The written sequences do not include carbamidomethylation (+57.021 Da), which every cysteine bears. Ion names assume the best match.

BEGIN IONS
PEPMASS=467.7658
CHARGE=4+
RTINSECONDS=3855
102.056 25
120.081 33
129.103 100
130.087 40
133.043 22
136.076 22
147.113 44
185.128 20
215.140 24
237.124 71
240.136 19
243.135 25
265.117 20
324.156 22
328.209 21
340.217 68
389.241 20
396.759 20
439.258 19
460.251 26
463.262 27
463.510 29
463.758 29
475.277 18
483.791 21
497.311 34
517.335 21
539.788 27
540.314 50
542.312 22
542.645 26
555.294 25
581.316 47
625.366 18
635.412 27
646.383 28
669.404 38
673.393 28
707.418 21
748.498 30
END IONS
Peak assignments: y1+ at 147.113; y3+ at 389.241; y4+ at 517.335; y5+ at 646.383; y7++ at 460.251; y9++ at 581.316; y13+++ at 542.312; b6+ at 707.418; b8++ at 475.277; b9++ at 555.294; y1-H2O+ at 129.103; y1-NH3+ at 130.087; parent-H2O++++ at 463.262; parent-NH3++++ at 463.510; imm. E at 102.056; imm. C(cam) at 133.043; parent-NH3++++ isotope at 463.758; y13+++ isotope at 542.645
Rank 1: DKRPPILECLEKLEK [firm]
Calculated mass: 1867.0237 Da | Precursor error: +5.5 ppm | Bonds covered: 8 of 14 | Species: Homo sapiens

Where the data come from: The material is from Homo sapiens. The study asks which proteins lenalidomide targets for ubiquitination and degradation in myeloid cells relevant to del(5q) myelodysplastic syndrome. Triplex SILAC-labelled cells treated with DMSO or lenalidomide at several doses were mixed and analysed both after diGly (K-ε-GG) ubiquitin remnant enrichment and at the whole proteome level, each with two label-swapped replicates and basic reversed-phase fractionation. Proteins were subjected to digestion with trypsin. Tandem mass spectra were obtained by HCD.